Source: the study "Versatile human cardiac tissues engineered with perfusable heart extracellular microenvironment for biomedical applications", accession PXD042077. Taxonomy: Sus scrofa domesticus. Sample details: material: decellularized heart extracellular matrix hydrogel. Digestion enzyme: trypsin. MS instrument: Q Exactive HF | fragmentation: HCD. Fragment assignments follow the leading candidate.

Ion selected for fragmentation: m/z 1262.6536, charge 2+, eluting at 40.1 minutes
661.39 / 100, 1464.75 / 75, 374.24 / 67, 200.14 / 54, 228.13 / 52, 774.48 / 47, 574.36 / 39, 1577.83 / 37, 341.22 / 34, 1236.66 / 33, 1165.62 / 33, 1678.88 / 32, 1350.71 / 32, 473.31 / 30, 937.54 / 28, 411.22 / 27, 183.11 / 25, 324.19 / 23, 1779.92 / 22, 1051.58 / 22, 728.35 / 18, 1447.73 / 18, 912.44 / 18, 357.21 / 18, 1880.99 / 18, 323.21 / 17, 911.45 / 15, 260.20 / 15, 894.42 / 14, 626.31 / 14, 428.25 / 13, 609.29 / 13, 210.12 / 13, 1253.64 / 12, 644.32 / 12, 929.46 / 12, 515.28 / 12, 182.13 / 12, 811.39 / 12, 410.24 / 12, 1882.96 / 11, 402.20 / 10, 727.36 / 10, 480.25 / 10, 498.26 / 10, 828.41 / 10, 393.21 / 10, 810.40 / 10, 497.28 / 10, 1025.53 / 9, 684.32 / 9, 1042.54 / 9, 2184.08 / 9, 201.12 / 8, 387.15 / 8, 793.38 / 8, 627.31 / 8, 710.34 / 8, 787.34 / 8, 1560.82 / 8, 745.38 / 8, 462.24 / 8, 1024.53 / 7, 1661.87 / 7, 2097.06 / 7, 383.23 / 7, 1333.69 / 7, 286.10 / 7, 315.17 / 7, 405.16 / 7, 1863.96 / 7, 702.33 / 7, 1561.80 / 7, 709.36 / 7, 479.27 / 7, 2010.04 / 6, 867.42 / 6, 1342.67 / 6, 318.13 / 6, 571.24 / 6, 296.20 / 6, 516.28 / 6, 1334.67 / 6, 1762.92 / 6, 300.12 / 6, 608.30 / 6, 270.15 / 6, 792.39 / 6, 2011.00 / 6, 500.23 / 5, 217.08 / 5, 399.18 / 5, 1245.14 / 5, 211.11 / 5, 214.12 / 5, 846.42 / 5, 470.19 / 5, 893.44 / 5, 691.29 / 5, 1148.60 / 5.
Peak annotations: 260.20 [y(2)], 374.24 [y(3)], 473.31 [y(4)], 574.36 [y(5)], 661.39 [y(6)], 774.48 [y(7)], 937.54 [y(8)], 1051.58 [y(9)], 1165.62 [y(10)], 1236.66 [y(11)], 1350.71 [y(12)], 1464.75 [y(13)], 1577.83 [y(14)], 1678.88 [y(15)], 1779.92 [y(16)], 1880.99 [y(17)], 2097.06 [y(19)], 2184.08 [y(20)], 228.13 [b(2)], 341.22 [b(3)], 428.25 [b(4)], 515.28 [b(5)], 644.32 [b(6)], 745.38 [b(7)], 846.42 [b(8)], 357.21 [y(3)-17], 1148.60 [y(10)-17], 1333.69 [y(12)-17], 1447.73 [y(13)-17], 1560.82 [y(14)-17], 1863.96 [y(17)-17], 210.12 [b(2)-18], 211.11 [b(2)-17], 323.21 [b(3)-18], 324.19 [b(3)-17], 410.24 [b(4)-18], 411.22 [b(4)-17], 497.28 [b(5)-18], 498.26 [b(5)-17], 626.31 [b(6)-18], 727.36 [b(7)-18], 728.35 [b(7)-17], 828.41 [b(8)-18], 929.46 [b(9)-18], 1042.54 [b(10)-18], 200.14 [a(2)], 1253.64 [precursor-18^2], 183.11 [LS-18 internal], 201.12 [LS internal], 214.12 [VN internal], 217.08 [SE internal], 300.12 [SET-18 internal], 315.17 [TVN internal], 318.13 [SET internal], 402.20 [STVN internal], 405.16 [SSET internal]
Ranking:
1. QVLSSETTTLNNANNYLSTVNIK | 0.99
Mods: none
Calculated mass: 2523.2817 Da
Precursor mass error: +4.4 ppm
Bond coverage: 20 of 22
Measured neutral mass: 2523.293 Da